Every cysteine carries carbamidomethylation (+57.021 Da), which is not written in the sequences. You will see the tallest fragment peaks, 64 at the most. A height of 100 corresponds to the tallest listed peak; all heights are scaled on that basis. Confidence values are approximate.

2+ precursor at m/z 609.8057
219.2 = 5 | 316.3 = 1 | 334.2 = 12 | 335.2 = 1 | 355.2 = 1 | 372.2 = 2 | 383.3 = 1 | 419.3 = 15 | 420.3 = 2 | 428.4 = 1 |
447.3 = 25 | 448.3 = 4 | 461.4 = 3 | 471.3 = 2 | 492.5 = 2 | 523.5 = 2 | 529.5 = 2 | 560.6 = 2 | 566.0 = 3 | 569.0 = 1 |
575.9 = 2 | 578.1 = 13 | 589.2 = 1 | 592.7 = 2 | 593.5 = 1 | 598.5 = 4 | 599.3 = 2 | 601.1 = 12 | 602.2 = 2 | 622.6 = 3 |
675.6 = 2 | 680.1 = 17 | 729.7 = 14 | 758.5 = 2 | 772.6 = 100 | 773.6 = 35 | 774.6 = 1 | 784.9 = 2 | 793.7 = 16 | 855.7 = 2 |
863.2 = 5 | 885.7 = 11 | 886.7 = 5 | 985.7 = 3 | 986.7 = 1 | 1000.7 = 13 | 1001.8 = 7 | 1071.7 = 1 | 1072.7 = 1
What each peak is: 219.2 b2, 316.3 b3-H2O, 334.2 b3, 419.3 a4, 447.3 b4, 448.3 b4 M+1, 461.4 y4, 560.6 y5, 601.1 precursor-H2O(2+), 758.5 b7, 772.6 y7, 773.6 y7 M+1, 885.7 y8, 886.7 y8 M+1, 985.7 b9, 986.7 b9 M+1, 1000.7 y9, 1001.8 y9 M+1, 1072.7 b10
Peptide call: M(+15.99)ADIPDVNLSK
Match confidence: 99%
Other candidates: none in contention
PTMs: oxidation on M1 | Molecular formula: C51H87N13O19S | Precursor mass error: +0.5 ppm | Intensity explained: 70% | Bond coverage: 7 of 10 | Observed mass: 1217.597 Da | Order not fixed by the main ion series: M1-A2, P5-D6, N8-L9

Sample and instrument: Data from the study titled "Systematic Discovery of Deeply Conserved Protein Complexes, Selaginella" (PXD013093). Sample organism: Selaginella moellendorffii. Recorded for this sample: run type: fraction series; material: green tissue; extract: native protein extract, size exclusion chromatography; fraction: SEC fraction 30. The protease used was trypsin. Data acquired on Orbitrap Fusion Lumos. Fragments were measured at unit resolution, so match them within 0.5 m/z.